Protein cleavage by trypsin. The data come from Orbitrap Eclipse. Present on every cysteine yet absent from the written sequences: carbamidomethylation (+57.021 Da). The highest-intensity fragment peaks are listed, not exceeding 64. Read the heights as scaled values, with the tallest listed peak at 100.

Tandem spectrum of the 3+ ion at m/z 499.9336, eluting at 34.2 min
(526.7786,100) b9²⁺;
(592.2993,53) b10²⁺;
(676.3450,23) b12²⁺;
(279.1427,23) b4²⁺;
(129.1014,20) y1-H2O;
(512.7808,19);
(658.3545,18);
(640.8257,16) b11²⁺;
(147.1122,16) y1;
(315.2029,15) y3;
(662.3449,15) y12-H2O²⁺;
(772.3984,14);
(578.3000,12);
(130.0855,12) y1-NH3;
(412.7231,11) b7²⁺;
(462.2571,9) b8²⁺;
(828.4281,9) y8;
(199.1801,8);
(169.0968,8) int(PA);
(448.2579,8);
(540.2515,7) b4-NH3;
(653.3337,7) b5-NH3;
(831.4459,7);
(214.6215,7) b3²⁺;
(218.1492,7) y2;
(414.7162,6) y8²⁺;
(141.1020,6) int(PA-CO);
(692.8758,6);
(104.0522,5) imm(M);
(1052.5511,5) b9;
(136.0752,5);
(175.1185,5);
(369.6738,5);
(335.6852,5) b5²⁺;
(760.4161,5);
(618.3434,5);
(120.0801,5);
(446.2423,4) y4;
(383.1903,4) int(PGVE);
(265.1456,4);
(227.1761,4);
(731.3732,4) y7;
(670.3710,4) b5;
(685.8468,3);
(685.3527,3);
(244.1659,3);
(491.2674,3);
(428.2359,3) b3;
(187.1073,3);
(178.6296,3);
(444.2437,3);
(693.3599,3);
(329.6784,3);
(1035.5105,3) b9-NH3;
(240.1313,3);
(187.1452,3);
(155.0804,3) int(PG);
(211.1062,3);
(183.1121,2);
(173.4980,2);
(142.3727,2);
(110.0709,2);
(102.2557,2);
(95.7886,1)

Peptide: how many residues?
13 residues.

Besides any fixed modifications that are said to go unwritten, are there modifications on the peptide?
No reportable modification.

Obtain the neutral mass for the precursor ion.
A neutral mass of 1496.779 Da follows from (m/z − 1.00728) × 3.

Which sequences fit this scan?
1. RRDEIPGVEMPAK (prob. 0.99)

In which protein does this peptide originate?
Transmembrane protein (TGME49_247440, S8ERT0), residues 251 to 263.